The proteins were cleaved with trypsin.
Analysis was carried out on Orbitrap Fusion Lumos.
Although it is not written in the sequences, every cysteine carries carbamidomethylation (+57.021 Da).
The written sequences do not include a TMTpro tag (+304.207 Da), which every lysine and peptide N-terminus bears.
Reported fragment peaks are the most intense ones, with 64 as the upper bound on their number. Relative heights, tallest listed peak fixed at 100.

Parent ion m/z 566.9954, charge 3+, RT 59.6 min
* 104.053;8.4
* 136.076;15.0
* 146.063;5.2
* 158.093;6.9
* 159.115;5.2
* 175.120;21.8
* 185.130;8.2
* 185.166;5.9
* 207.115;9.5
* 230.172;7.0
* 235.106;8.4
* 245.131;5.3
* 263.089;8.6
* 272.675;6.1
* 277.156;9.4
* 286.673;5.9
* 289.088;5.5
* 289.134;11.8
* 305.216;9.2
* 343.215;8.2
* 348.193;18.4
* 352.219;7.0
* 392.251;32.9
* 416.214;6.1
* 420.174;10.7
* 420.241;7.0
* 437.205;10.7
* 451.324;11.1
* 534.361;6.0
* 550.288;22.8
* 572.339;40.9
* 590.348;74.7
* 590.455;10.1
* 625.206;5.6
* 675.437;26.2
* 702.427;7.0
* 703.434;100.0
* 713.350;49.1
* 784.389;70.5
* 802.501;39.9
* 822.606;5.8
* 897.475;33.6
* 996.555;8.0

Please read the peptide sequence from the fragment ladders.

A neutral mass of 1697.964 Da follows from the precursor at m/z 566.9954 with charge 3+.

y series | from C-terminus | start H2O + H+ (19.018):
y1 175.120: +156.102 = R
y3 437.205: +262.085 = a gap that may be D + F, or M + M (this step gives no order)
y4 550.288: +113.083 = L/I
y5 713.350: +163.062 = Y
y6 784.389: +71.039 = A
y7 897.475: +113.086 = L/I
The last y ion falls 801.50 short of MH+, which corresponds to residues left unassigned

Here is the b series, read from the N-terminus and starting from a proton (1.007):
b1 392.251: +391.244 = S with the terminal +304.21
b3 590.348: +198.097 = a gap that may be P + T (this step gives no order)
b4 703.434: +113.086 = L/I
b5 802.501: +99.067 = V

Partial sequence: S[198.097]LVLAYL[262.085]R. Leu and Ile weigh the same, so both are written L.

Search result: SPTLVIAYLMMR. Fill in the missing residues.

PT weighs 198.100, for the gap of 198.097.
MM weighs 262.081, for the gap of 262.085.
The peptide's calculated mass is 1697.953 Da.

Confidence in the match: secure, 99%
Marked peaks: y1 175.120, y3 437.205, y4 550.288, y5 713.350, y6 784.389, y7 897.475, b1 392.251, b3 590.348, b4 703.434, b5 802.501, y1-NH3 158.093, y2-NH3 289.134, y3-NH3 420.174, b3-H2O 572.339, a4 675.437, int. IA 185.130, int. LM 245.131, int. MM 263.089, int. YL 277.156, int. IAY 348.193, M immonium 104.053, Y immonium 136.076, cleaved tag 305.216